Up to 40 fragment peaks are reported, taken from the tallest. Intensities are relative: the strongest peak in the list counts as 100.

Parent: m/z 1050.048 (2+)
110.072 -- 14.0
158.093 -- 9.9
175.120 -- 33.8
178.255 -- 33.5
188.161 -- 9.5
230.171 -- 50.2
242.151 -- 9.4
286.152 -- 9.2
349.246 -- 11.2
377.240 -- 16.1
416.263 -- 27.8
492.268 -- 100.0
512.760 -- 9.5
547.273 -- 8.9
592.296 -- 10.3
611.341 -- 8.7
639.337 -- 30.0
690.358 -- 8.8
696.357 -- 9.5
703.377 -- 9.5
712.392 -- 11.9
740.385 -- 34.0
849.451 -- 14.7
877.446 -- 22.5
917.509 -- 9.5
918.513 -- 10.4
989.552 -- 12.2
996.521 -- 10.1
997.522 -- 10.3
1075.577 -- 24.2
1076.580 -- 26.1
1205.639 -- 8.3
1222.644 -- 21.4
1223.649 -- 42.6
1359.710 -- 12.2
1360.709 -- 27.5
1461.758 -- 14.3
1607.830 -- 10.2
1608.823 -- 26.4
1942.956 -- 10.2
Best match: (+229.16)-FDFTHFSALTSAELQR (99%)
Calculated mass: 2098.0686 Da | Matched intensity: 68% | Backbone bonds with an ion: 10 of 15 | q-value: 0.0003 | Protein: Alanine--tRNA ligase (alaS, Q24UT2) | Location: 595-610 | Organism: Desulfitobacterium hafniense | Measured neutral mass: 2098.081 Da | Residues whose order the peaks leave open: S7-A8, L9-T10, S11-E13, L14-Q15
Ions assigned:
ion	m/z
y1	175.120
y3	416.263
y6	703.377
y8	917.509
y10	1075.577
y11	1222.644
y12	1359.710
y14	1607.830
b1	377.240
b2	492.268
b3	639.337
b4	740.385
b5	877.446
y1-NH3	158.093
y2-NH3	286.152
a1	349.246
a3	611.341
a4	712.392
a5	849.451
int. LQ	242.151
immonium H	110.072
intact tag	230.171
y8 M+1	918.513
y10 M+1	1076.580

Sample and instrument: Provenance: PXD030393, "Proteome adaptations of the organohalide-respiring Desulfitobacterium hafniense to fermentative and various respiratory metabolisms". Organism(s): Desulfitobacterium hafniense DCB-2. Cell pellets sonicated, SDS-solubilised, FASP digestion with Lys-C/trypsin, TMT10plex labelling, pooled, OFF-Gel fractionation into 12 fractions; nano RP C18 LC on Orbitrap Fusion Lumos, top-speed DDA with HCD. The sample: strain: DCB-2; material: cells; extract: OFF-Gel peptide fraction; fraction: 05. The digest was prepared with trypsin. MS instrument: Orbitrap Fusion Lumos | fragmentation: HCD.